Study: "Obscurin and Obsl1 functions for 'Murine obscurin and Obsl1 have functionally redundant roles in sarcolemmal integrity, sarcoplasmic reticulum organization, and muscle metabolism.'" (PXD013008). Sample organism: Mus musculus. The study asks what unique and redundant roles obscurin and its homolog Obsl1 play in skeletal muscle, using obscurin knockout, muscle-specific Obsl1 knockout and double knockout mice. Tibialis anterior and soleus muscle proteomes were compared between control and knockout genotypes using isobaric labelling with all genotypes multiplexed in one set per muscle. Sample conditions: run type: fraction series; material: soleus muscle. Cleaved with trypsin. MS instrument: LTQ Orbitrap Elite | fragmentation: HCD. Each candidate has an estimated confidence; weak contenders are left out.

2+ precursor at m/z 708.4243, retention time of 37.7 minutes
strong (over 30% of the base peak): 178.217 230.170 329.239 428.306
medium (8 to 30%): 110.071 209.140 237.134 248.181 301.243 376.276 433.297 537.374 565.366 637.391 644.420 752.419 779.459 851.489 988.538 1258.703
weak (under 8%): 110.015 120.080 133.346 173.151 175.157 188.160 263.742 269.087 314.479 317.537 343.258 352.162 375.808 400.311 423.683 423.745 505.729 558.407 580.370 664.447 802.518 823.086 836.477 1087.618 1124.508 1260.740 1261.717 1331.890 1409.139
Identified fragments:
mz,ion
376.276,y1
433.297,y2
580.370,y3
637.391,y4
752.419,y5
851.489,y6
988.538,y7
1087.618,y8
329.239,b1
428.306,b2
565.366,b3
664.447,b4
779.459,b5
836.477,b6
301.243,a1
400.311,a2
537.374,a3
209.140,internal-VH-CO
237.134,internal-VH
352.162,internal-HVN[Deamidated]
110.071,Imm-H
120.080,Imm-F
230.170,tag ion
Sequence: [TMT6plex]-VVHVN[Deamidated]GFGK[TMT6plex], secure
Modifications: a TMT 6/10/11-plex tag on the N-terminus, deamidation on N5 and a TMT 6/10/11-plex tag on K9; Molecular formula: C60[13C]8H108N14[15N]2O16; Calculated mass: 1414.8338 Da; Precursor error: +0.2 ppm; Share of listed intensity explained: 73%; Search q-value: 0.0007; Protein's organism: Mus musculus